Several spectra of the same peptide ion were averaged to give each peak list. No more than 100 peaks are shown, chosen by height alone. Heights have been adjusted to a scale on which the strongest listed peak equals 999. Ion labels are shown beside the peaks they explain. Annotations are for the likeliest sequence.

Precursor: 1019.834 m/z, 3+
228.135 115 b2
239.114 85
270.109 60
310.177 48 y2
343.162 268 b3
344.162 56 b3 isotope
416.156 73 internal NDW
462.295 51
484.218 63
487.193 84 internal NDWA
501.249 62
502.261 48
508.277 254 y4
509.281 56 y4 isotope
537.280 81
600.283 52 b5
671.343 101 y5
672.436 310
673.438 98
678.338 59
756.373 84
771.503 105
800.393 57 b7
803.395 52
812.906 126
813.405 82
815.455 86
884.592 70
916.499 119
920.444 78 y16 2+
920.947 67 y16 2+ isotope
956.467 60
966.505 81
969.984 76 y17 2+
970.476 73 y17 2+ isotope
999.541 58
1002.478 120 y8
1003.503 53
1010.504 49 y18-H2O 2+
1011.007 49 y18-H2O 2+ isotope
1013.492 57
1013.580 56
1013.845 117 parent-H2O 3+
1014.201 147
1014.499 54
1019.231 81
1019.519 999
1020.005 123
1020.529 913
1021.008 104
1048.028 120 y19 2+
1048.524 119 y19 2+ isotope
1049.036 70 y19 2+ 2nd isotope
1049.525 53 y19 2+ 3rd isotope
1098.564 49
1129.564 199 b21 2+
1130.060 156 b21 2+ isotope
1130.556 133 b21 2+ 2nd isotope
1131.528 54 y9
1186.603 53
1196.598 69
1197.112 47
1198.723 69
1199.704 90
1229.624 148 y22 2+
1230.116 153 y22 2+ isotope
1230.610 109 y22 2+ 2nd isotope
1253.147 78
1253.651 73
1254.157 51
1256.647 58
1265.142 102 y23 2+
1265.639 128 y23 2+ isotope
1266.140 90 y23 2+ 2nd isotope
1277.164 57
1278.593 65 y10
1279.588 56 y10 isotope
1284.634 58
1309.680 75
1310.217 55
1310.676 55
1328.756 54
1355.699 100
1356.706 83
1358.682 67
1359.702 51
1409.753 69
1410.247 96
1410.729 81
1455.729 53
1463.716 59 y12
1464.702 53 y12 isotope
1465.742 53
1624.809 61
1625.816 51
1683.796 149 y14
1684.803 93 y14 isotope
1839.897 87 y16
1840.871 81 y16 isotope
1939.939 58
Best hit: INDWASIYGVVGVGYGKFQ[+0.9840]TTEYPTYK
Conf.: 0.99
Formula: C144H205N31O43 | Cleavages seen: 17 of 26 | Protein match: Outer membrane protein X (ompX, P0A917) | Species: Escherichia coli | Order taken from the database: I1-N2, S6-I7, G9-V10, G12-V13, G14-Y15, G16-K17, P24-T25, Y26-K27

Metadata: The sample is from Escherichia coli. The peptide ions were fragmented by HCD.